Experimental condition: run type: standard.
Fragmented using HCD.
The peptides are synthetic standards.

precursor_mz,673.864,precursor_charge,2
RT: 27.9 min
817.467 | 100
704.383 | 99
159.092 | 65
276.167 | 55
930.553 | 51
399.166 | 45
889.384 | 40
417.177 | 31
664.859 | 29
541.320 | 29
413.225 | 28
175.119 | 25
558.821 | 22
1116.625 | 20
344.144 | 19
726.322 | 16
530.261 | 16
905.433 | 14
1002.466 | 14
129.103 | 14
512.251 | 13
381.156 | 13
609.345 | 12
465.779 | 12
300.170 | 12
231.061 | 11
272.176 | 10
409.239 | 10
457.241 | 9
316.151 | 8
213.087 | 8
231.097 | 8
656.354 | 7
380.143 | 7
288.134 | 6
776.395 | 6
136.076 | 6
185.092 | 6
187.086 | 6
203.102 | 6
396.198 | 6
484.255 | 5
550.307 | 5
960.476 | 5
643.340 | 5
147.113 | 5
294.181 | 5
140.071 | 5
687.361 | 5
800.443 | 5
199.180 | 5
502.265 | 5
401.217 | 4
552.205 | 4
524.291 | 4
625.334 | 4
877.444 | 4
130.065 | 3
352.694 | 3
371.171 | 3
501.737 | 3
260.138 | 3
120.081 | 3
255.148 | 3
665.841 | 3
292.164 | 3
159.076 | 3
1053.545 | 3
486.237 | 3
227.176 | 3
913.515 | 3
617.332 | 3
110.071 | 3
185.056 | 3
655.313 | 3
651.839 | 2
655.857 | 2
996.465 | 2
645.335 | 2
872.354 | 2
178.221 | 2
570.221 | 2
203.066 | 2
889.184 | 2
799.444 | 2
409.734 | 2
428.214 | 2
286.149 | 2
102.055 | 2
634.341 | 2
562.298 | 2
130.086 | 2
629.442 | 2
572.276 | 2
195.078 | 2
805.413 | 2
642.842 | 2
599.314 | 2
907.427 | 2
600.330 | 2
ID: ETWLIYKHTR (very high)
Modified residues: none
Matched peaks:
- a1, 102.055
- immonium H, 110.071
- immonium Y, 136.076
- immonium W, 159.092
- y1, 175.119
- int LI-CO, 199.180
- a2, 203.102
- b2-H2O, 213.087
- int LI, 227.176
- b2, 231.097
- int TW-CO, 260.138
- int WL-CO, 272.176
- y2, 276.167
- int TW, 288.134
- int YK, 292.164
- int WL, 300.170
- y5++, 352.694
- y3-NH3, 396.198
- b3-H2O, 399.166
- int TWL, 401.217
- y6++, 409.239
- y3, 413.225
- b3, 417.177
- y7++, 465.779
- a4, 502.265
- b4-H2O, 512.251
- y4-NH3, 524.291
- b4, 530.261
- y4, 541.320
- y8-NH3++, 550.307
- y8++, 558.821
- y9++, 609.345
- b5-H2O, 625.334
- b5, 643.340
- parent-H2O++, 664.859
- y5-NH3, 687.361
- y5, 704.383
- y6-NH3, 800.443
- y6, 817.467
- y7-NH3, 913.515
- y7, 930.553
- b8-H2O, 1053.545
- y8, 1116.625